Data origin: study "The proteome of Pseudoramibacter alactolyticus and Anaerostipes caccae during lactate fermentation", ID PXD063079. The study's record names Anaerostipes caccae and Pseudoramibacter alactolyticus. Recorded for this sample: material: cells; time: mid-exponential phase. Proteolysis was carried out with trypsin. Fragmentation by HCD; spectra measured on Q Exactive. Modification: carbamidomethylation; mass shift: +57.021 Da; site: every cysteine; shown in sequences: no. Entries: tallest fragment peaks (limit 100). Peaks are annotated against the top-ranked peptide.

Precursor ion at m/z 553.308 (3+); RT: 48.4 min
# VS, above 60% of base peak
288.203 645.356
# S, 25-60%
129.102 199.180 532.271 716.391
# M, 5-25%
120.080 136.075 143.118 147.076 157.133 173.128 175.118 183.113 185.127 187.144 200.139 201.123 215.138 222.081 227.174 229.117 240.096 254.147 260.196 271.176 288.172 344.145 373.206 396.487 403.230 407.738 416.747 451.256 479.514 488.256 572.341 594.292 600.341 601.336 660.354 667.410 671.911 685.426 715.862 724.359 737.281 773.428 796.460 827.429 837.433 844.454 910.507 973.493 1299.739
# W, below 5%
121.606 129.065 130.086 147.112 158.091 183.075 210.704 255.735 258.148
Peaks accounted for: {"157.13": "AL-CO internal", "158.09": "y1-NH3", "175.12": "y1", "183.11": "b2-NH3", "185.13": "AL internal", "187.14": "TI-CO internal", "200.14": "b2", "201.12": "DL-CO internal", "215.14": "TI internal", "229.12": "DL internal", "271.18": "y2-NH3", "288.20": "y2", "373.21": "TIGT internal", "403.23": "y3", "407.74": "b8++", "532.27": "y4", "572.34": "b6", "645.36": "y5", "667.41": "b7-H2O", "685.43": "b7", "716.39": "y6", "796.46": "b8-H2O", "827.43": "y7-NH3", "844.45": "y7", "973.49": "y8"}
Candidate peptides:
#1 AKTIGTIEQALEDLR | 0.98
Elemental formula: C71H124N20O25 | Calculated mass: 1656.9046 Da | Explained intensity: 60% | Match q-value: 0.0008 | Taxon: Pseudoramibacter alactolyticus | Observed mass: 1656.902 Da | Order not fixed by the main ion series: A1-K2, T3-T6